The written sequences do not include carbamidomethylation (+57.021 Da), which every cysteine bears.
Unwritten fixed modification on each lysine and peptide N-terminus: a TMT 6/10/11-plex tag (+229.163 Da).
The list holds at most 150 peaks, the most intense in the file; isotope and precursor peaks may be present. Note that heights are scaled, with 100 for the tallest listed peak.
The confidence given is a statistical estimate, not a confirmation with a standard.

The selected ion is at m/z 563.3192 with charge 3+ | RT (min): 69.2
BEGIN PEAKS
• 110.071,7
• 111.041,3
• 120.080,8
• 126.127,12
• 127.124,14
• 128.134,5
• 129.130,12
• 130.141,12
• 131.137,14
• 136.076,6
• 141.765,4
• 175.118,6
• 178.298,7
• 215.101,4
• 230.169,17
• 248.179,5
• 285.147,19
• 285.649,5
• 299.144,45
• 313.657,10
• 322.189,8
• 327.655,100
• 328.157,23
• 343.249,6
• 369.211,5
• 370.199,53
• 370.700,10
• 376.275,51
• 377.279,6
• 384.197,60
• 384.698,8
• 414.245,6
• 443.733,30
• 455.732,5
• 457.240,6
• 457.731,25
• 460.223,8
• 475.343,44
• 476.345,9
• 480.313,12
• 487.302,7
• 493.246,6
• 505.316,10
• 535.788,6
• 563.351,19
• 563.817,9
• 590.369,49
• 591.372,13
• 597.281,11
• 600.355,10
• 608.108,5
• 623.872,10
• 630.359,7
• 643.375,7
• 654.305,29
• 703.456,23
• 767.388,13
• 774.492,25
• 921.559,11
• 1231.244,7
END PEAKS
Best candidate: DDHGLFALDVK (99%)
PTMs: only the fixed ones
Formula: C71[13C]8H124N16[15N]2O22
Calculated mass: 1686.9347 Da
Precursor error: +0.7 ppm
Share of listed intensity explained: 69%
Backbone bonds with an ion: 9 of 10
From protein: Protocadherin 17 (Pcdh17, Q5HZI5)
Position in protein: 175-185
Precursor neutral mass: 1686.936 Da
Residues whose order the peaks leave open: D1-D2
Annotation: imm(H) = 110.071; imm(F) = 120.080; reporter ion = 126.127; reporter ion = 127.124; reporter ion = 128.134; reporter ion = 129.130; reporter ion = 130.141; reporter ion = 131.137; int. DV = 215.101; cleaved tag = 230.169; b3++ = 299.144; b4++ = 327.655; b4++ M+1 = 328.157; y1 = 376.275; y1 M+1 = 377.279; b5++ = 384.197; b5++ M+1 = 384.698; b6++ = 457.731; b2 = 460.223; y2 = 475.343; y2 M+1 = 476.345; b7++ = 493.246; y3 = 590.369; y3 M+1 = 591.372; b3 = 597.281; b4 = 654.305; y4 = 703.456; b5 = 767.388; y5 = 774.492; y6 = 921.559

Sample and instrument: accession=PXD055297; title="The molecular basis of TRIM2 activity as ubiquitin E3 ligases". Organisms in this study: Homo sapiens and Mus musculus. Recorded for this sample: method: TMT isobaric labelling, high pH reversed-phase fractionation, nanoLC-MS/MS DDA; fraction: fraction 11. The protein sample was treated with trypsin for digestion. Note that fragmentation was by HCD.